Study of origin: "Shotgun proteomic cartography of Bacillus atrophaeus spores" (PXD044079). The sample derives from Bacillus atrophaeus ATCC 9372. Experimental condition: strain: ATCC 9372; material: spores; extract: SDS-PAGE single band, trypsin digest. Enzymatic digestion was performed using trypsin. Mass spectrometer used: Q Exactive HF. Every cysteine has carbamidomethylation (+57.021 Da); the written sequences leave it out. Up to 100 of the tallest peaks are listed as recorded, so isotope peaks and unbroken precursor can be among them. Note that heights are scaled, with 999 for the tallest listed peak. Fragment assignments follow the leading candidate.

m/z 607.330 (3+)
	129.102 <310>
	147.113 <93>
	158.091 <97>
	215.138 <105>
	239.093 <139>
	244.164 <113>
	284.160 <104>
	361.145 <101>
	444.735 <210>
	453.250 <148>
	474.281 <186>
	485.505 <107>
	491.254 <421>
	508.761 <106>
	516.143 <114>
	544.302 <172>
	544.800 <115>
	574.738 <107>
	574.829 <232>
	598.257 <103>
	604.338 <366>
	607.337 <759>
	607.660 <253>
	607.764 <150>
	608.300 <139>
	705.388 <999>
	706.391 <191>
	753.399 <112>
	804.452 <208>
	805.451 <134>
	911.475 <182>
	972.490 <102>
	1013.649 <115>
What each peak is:
m/z 491.254: y5
m/z 604.338: y6 +L
m/z 705.388: y7 +T
m/z 804.452: y8 +V
m/z 474.281: b4
m/z 444.735: b8++
m/z 508.761: b9++ +Q
m/z 158.091: y1-NH3
m/z 215.138: int TL
m/z 706.391: y7 isotope
m/z 805.451: y8 isotope
Ranked matches: {"RFGLKGNDQVTLTASGR": "fairly confident"}
Mods: none | Chemical formula: C77H130N26O25 | Theoretical neutral mass: 1818.9700 Da | Intensity explained: 45% | Cleavages seen: 6 of 16 | Protein's organism: Bacillus atrophaeus | Residues the ladder does not order: R1-L4, K5-D8, T13-R17